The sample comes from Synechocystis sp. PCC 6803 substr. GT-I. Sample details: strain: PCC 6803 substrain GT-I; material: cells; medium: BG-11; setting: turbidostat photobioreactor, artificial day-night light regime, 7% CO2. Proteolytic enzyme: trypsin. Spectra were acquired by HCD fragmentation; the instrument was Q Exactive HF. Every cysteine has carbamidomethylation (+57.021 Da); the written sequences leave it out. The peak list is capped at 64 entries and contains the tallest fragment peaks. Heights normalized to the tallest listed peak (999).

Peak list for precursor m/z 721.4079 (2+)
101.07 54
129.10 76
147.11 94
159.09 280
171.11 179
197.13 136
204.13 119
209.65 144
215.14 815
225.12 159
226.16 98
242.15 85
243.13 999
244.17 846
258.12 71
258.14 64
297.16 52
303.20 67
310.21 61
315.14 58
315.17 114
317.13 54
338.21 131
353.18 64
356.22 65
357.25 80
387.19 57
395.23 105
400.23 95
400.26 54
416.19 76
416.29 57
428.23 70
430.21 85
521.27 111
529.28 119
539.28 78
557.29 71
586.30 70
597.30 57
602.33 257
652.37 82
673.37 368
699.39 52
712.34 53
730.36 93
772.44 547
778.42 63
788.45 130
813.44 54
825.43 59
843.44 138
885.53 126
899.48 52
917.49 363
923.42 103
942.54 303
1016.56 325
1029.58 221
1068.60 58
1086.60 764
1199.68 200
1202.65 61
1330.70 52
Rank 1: ELIGSGIVAGGMIPK - 99%
Modified residues: none; Intensity explained: 64%; Cleavages seen: 11 of 14; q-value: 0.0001; Order not fixed by the main ion series: E1-L2, G10-M12
Fragment matches: 243.13 [b2], 244.17 [y2], 215.14 [a2], 1086.60 [y12], 772.44 [y8], 673.37 [y7], 942.54 [y10], 602.33 [y6], 1029.58 [y11], 1199.68 [y13], 225.12 [b2-H2O], 338.21 [b3-H2O], 885.53 [y9], 315.17 [internal IGSG], 395.23 [b4-H2O], 226.16 [y2-H2O], 147.11 [y1], 652.37 [b7-H2O], 357.25 [y3], 539.28 [b6-H2O], 129.10 [y1-H2O], 557.29 [b6], 356.22 [b3], 258.14 [internal IGS], 1068.60 [y12-H2O], 317.13 [internal AGGM]
Probable second peptide in the scan: IGAWVESGDILVGK (2+, m/z 722.40): 171.11 [b2], 204.13 [y2], 242.15 [b3], 303.20 [y3], 416.29 [y4], 428.23 [b4], 788.45 [y8], 917.49 [y9], 1016.56 [y10], 1202.65 [y11], 1330.70 [y13]